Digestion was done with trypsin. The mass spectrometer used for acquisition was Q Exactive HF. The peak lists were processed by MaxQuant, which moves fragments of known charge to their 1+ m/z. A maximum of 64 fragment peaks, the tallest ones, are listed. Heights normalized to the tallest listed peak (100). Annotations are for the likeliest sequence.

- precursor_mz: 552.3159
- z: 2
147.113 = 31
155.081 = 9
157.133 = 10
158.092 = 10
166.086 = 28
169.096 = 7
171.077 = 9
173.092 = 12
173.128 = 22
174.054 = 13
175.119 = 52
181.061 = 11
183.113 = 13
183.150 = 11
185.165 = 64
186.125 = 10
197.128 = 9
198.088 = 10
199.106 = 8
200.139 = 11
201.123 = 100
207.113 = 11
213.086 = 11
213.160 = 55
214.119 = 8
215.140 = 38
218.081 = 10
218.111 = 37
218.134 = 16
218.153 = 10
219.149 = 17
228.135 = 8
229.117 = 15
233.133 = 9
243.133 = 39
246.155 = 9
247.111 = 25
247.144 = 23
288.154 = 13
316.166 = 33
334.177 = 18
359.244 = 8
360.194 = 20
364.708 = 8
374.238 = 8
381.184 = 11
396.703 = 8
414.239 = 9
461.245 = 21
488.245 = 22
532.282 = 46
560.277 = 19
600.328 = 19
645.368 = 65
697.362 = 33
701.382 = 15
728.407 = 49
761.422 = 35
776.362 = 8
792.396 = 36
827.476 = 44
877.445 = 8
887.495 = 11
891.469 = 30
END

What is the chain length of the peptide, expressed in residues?
Residue count: 10.

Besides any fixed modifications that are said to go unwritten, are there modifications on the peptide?
Yes. Modification(s): oxidation on M4.

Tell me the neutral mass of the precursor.
1102.617 Da, the result of (m/z minus 1.00728) times 2.

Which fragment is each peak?
175.119: y1, 461.245: y4, 532.282: y5, 645.368: y6, 792.396: y7, 396.703: y7++, 891.469: y8, 213.160: b2, 158.092: y1-NH3, 728.407: y7-CH4SO, 364.708: y7-CH4SO++, 827.476: y8-CH4SO, 185.165: a2, 360.194: internal LVM[Oxidation]

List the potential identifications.
VLVM[Oxidation]LAAQSR 99%

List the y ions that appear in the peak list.
y1, y4, y5, y6, y7 and y8.

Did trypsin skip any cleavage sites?
Missed sites: 0.

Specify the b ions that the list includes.
b2.

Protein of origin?
FAST kinase domain-containing protein 4 (TBRG4, Q969Z0), residues 261 to 270.